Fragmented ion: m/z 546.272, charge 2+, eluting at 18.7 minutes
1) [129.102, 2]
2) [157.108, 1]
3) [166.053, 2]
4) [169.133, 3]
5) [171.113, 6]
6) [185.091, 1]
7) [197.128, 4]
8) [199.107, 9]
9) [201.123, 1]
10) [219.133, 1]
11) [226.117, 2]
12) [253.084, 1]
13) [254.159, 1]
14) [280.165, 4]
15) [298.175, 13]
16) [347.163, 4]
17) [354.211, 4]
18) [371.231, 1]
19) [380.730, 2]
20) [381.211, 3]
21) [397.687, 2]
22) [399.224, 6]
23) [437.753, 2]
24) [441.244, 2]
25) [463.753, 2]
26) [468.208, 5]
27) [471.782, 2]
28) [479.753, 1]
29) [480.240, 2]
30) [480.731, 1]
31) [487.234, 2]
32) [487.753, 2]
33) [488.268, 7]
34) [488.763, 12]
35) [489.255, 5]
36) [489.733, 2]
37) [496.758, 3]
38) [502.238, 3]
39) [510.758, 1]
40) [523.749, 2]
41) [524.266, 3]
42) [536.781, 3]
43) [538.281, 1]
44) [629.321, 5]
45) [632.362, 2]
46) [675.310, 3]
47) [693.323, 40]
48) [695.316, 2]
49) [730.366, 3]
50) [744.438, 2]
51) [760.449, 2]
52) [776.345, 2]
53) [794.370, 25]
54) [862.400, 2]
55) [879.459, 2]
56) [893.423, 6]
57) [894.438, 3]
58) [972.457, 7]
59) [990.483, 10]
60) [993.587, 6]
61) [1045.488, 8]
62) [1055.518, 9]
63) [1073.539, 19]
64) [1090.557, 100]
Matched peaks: 166.053 = y1 +M[Oxidation], 253.084 = y2 +S, 468.208 = y4 +KS, 693.323 = y6 +PQ, 347.163 = y6^2+, 794.370 = y7 +T, 397.687 = y7^2+, 893.423 = y8 +V, 990.483 = y9 +P, 199.107 = b2 +TP, 298.175 = b3 +V, 399.224 = b4 +T, 463.753 = b9^2+, 629.321 = y6-CH4SO, 675.310 = y6-H2O, 730.366 = y7-CH4SO, 487.234 = y9-NH3^2+, 280.165 = b3-H2O, 381.211 = b4-H2O, 171.113 = a2, 354.211 = internal PQK, 441.244 = internal PQKS
Sequence: TPVTPQKSSM[Oxidation], 99%
Molecular formula: C45H78N12O17S
Calculated monoisotopic mass: 1090.5329 Da
Intensity explained: 40%
Cleavages seen: 7 of 9
From protein: Transcription factor E2F5 (E2F5, Q15329)
Organism: Homo sapiens
Observed mass: 1090.529 Da

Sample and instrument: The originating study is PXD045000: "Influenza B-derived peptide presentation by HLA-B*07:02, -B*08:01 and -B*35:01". Origin (species): Homo sapiens. The study identifies influenza B virus peptides presented by HLA-B*07:02, -B*08:01 and -B*35:01, using C1R B-lymphoblastoid cells transfected with each allele, infected with influenza B or left uninfected, and profiling HLA class I immunopeptidomes. This deposit holds the uninfected C1R.B*07:02 and C1R.B*35:01 samples, each split into 9 peptide fraction pools. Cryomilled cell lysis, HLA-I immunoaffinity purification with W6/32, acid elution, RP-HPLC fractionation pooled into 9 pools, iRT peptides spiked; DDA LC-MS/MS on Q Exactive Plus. Note that the peptides were measured with no protease digestion.